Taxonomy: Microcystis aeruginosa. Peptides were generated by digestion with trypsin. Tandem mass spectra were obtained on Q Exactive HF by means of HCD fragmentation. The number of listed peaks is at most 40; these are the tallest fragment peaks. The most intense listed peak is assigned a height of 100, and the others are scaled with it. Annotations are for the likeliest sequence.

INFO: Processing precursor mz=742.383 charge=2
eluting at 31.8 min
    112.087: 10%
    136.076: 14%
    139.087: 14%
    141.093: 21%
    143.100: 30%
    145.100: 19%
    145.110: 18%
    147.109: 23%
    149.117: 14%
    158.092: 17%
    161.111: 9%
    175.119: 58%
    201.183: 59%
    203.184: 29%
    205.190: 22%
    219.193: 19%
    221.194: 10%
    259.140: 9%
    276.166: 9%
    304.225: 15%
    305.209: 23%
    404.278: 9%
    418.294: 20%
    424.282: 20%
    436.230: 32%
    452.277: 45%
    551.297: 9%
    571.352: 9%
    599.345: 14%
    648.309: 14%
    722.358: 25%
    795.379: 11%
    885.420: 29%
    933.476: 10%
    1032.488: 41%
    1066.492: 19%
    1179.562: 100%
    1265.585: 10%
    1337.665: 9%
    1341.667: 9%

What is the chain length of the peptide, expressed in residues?
9 residues in total.

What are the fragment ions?
- y1 +R, 175.119
- y2 +T, 276.166
- y4 +FQ, 551.297
- y6 +GN, 722.358
- y7 +Y, 885.420
- y8 +F, 1032.488
- b1 +(+304.21)-F, 452.277
- b2 +F, 599.345
- b5 +YGN, 933.476
- y1-NH3, 158.092
- y2-NH3, 259.140
- y5-NH3, 648.309
- a1, 424.282
- a2, 571.352
- Imm-R-NH3, 112.087
- Imm-Y, 136.076

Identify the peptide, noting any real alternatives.
(+304.21)-FFYGNFQTR
Match probability: 99%

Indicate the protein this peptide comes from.
Phycobilisome rod linker polypeptide (cpcC1, B0JHB8), residues 86 to 94.

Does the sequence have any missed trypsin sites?
No site was missed.

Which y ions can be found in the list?
y1, y2, y4, y6, y7 and y8.